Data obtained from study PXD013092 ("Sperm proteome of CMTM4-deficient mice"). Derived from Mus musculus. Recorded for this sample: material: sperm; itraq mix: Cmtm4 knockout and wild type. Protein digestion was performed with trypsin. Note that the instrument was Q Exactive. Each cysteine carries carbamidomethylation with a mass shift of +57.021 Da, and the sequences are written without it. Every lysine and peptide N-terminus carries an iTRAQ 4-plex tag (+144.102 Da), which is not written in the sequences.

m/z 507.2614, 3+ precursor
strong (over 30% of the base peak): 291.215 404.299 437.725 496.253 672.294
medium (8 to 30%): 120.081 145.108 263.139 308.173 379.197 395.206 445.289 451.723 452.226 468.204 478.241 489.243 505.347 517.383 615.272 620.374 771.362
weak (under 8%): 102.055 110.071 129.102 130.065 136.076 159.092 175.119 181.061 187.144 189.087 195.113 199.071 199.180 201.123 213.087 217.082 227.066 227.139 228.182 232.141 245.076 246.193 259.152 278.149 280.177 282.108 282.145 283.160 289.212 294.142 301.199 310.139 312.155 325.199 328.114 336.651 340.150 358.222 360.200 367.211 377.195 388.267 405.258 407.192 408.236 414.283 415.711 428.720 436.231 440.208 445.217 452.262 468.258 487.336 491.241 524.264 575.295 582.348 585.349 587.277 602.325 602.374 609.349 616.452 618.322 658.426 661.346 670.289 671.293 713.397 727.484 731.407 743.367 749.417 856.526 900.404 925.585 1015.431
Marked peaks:
291.22 → y1
404.30 → y2
505.35 → y3
620.37 → y4
749.42 → y5
308.17 → b1
468.20 → b2
615.27 → b3
672.29 → b4
771.36 → b5
900.40 → b6
1015.43 → b7
487.34 → y3-H2O
731.41 → y5-H2O
280.18 → a1
440.21 → a2
587.28 → a3
743.37 → a5
189.09 → int. DT-CO
199.07 → int. DT-H2O
217.08 → int. DT
227.07 → int. ED-H2O
245.08 → int. ED
102.06 → imm E
120.08 → imm F
136.08 → imm Y
145.11 → cleaved tag
Top candidate: YCFGVEDTLK
How sure: confident
Modifications: only the fixed ones
Formula: C63[13C]6H106N14[15N]2O20S
Matched intensity: 50%
Bond coverage: 9 of 9
Protein: Eukaryotic peptide chain release factor subunit 1 (Etf1, Q8BWY3)
Protein positions: 301-310
Protein's organism: Mus musculus
Observed mass: 1518.762 Da